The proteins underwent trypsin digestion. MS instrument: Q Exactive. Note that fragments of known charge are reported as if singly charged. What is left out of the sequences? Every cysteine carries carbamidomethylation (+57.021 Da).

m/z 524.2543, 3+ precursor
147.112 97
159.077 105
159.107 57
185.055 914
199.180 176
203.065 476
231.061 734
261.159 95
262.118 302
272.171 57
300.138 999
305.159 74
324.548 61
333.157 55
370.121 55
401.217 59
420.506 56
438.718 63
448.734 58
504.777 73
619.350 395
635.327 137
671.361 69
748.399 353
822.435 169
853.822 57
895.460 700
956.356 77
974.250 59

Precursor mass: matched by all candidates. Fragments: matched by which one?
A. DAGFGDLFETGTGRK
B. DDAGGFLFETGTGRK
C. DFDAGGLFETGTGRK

Answer: B
Matches among the b and y ions: 5 for A, 7 for B and 5 for C.

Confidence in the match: 0.99
Annotated peaks:
231.061: b2+
895.460: y8+
203.065: a2+
619.350: y6+
748.399: y7+
262.118: int GGF
635.327: y12++
159.077: int TG
147.112: y1+
261.159: int FL
504.777: y9++
333.157: int AGGF